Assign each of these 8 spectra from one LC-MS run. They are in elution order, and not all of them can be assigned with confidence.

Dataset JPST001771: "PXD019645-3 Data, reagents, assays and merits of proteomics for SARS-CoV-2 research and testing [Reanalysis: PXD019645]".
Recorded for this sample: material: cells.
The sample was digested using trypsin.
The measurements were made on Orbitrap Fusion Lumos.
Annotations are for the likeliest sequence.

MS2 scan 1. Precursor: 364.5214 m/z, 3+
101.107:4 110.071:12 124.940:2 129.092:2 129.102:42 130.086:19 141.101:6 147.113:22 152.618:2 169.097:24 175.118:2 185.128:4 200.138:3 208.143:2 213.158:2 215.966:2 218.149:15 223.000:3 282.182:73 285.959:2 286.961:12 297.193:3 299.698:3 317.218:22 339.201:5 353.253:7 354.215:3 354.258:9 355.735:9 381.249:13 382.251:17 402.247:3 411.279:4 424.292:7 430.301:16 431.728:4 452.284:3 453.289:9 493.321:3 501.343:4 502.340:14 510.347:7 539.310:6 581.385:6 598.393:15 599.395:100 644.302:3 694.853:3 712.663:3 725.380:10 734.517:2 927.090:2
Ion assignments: none made
Interpretation: no confident match

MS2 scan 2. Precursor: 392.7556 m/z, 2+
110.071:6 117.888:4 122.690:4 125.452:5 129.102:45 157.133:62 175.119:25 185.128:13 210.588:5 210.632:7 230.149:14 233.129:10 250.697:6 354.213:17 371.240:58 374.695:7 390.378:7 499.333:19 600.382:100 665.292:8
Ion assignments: 157.13: a2; 175.12: y1; 185.13: b2; 230.15: int TK; 354.21: y3-17; 371.24: y3; 499.33: y4; 600.38: y5
Interpretation: AITKPVR
Probability: 75%

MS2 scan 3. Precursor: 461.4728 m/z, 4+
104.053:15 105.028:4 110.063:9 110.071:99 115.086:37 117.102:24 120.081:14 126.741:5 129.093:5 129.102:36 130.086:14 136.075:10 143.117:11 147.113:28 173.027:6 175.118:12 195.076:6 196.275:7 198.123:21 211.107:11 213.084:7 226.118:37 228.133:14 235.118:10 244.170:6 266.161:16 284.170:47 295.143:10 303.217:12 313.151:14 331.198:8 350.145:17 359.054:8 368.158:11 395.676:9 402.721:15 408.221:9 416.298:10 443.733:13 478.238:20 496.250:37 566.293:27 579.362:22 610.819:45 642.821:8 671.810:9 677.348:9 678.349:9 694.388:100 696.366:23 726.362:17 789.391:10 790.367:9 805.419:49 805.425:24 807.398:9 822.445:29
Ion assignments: none made
Interpretation: no confident match

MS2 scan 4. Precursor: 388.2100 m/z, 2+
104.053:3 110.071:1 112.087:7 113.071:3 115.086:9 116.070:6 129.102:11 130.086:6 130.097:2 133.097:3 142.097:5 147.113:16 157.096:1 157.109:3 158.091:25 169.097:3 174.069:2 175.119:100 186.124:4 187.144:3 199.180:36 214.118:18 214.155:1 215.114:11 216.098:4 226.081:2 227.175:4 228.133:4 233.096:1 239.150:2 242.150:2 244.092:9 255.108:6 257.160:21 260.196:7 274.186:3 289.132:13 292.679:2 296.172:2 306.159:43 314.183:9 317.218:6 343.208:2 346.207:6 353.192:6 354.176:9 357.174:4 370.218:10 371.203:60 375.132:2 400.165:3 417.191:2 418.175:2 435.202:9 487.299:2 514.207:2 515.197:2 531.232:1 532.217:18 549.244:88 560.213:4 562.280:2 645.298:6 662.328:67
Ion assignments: none made
Interpretation: no reliable match

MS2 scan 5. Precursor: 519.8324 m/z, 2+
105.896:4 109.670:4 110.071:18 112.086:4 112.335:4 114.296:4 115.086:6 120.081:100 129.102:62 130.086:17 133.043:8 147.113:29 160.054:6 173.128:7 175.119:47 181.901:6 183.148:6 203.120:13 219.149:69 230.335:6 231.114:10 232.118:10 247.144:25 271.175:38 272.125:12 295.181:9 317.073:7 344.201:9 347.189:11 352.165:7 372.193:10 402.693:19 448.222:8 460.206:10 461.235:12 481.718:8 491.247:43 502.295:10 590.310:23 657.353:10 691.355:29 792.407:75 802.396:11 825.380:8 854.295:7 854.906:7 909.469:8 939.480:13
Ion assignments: none made
Interpretation: not identified

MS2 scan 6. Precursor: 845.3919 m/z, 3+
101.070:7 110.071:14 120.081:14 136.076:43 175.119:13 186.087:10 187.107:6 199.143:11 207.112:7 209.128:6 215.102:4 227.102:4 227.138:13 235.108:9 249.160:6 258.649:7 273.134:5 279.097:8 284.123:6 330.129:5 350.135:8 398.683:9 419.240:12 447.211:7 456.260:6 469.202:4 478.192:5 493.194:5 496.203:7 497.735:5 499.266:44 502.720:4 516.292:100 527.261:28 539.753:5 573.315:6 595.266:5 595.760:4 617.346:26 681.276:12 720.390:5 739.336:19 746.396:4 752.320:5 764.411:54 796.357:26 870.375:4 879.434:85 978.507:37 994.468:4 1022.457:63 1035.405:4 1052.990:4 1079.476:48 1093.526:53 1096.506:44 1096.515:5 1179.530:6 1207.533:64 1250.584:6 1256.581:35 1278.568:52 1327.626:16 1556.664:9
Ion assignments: none made
Interpretation: unidentified

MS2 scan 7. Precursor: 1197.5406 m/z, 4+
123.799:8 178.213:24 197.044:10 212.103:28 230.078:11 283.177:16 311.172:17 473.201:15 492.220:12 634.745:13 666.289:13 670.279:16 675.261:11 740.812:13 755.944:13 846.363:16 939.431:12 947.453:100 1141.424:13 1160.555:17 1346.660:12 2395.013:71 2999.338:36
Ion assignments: none made
Interpretation: no reliable match

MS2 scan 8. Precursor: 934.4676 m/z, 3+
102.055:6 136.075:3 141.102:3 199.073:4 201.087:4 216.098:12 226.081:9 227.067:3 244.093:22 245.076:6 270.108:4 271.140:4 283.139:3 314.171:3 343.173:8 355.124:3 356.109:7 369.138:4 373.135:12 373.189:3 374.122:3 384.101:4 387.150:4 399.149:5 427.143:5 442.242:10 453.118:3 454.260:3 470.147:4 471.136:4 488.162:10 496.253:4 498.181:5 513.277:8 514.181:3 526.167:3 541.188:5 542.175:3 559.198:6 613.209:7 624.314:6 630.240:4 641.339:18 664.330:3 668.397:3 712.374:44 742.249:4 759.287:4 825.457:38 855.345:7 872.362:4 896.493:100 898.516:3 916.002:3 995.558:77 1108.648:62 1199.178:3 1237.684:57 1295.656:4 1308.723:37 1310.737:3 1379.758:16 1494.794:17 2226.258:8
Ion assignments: none made
Interpretation: unknown